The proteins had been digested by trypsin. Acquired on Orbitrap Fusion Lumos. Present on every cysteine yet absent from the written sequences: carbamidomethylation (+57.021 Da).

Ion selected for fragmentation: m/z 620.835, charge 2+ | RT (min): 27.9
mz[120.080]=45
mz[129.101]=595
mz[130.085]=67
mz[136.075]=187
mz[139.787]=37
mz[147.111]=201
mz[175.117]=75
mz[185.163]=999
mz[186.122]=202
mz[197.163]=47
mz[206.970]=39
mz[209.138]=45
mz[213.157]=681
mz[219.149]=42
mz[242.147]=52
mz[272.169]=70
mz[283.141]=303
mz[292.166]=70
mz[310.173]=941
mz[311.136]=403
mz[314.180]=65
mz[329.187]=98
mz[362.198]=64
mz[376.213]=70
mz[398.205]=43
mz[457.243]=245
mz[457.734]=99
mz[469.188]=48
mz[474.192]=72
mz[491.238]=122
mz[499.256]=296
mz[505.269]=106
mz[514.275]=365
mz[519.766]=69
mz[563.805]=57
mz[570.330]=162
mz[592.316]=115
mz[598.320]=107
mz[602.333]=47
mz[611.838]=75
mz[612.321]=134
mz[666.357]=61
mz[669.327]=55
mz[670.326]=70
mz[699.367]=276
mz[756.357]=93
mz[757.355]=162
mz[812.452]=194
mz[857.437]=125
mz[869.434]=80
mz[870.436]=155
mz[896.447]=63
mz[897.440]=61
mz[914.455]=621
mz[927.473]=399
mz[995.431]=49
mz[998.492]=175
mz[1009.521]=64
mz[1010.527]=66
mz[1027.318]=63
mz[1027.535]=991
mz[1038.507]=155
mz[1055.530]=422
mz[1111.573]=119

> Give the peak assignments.
y(1) +R (175.117), y(2) +P (272.169), y(3) +G (329.187), y(4) +Q (457.243), y(5) +I (570.330), y(6) +E (699.367), y(7) +L (812.452), y(8) +D (927.473), y(9) +Q (1055.530), y(10)^2 +K (592.316), b(2) +GK (186.122), b(3) +Q (314.180), y(9)-NH3 (1038.507), y(9)-NH3^2 (519.766), p-NH3^2 (612.321)

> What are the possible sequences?
GKQDLEIQGPR
Probability: 0.99